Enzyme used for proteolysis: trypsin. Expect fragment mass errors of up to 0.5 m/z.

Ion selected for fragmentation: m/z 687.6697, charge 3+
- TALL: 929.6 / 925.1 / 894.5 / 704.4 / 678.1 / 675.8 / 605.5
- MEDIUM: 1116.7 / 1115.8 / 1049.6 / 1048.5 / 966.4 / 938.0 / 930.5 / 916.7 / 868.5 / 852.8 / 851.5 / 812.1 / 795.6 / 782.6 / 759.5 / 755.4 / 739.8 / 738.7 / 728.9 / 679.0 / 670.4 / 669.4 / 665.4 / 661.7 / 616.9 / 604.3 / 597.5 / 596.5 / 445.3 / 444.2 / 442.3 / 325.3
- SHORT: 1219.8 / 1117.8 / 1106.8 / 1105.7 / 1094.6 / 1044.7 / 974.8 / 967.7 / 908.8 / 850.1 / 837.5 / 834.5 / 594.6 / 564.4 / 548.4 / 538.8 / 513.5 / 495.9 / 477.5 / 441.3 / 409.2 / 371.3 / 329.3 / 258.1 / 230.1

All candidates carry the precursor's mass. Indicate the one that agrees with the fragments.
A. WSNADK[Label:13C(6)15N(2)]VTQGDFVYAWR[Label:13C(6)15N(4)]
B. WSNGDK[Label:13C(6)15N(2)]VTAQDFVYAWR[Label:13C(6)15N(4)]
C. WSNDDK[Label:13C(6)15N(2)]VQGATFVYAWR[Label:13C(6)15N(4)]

Answer: B
Matched b and y ion counts: 12 for A, 16 for B and 11 for C.

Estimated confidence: 99%
Interpreted peaks:
  442.3 y(3)
  538.8 y(8)-H2O^2+
  605.5 y(4)
  670.4 b(12)-H2O^2+
  704.4 y(5)
  728.9 b(13)^2+
  795.6 b(7)
  834.5 y(6)-NH3
  851.5 y(6)
  894.5 y(15)^2+
  938.0 y(16)^2+
  966.4 y(7)
  967.7 b(9)
  1094.6 y(8)